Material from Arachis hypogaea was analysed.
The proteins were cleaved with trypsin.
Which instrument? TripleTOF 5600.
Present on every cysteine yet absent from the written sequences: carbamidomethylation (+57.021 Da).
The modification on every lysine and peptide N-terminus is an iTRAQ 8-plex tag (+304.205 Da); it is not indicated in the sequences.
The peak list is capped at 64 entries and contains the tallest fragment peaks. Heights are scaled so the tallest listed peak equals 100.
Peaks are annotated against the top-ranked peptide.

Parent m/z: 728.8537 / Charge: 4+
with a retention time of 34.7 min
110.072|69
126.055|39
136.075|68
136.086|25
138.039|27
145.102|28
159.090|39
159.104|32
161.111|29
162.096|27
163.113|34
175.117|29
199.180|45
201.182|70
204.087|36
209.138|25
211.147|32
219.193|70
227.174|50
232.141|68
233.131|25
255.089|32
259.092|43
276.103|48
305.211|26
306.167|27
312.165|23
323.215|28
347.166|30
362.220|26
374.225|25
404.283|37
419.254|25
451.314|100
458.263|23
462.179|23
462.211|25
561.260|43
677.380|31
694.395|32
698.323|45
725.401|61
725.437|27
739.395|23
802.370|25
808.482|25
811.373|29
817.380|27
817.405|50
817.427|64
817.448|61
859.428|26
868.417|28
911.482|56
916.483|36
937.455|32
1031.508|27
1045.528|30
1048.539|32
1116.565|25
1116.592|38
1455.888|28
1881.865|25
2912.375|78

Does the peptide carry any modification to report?
Yes, as follows: deamidation on N21.

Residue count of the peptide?
The peptide has 23 residues.

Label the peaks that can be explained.
immonium H 110.072, immonium Y 136.075, immonium W 159.090, y1 175.117, y2 232.141, tag ion 305.211, y3 347.166, y5 561.260, y6 698.323, b4 725.401, b12-H2O 2+ 802.370, b12 2+ 811.373, y8 868.417, b5 911.482, y9 1031.508, b6 1048.539, b14 1881.865, precursor 2912.375

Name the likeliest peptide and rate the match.
* SYLGWHEQGDGSLFYGLHVDN[Deamidated]GR [very high, 99%]

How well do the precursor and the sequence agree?
The computed m/z is 728.8531; the error is therefore +0.8 ppm.

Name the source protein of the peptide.
Sulfite reductase [ferredoxin], chloroplastic (Ahy_B03g067018, A0A445A5G2), residues 410 to 432.

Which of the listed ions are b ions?
b4, b5, b6, b12 and b14.

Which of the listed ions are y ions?
y1, y2, y3, y5, y6, y8 and y9.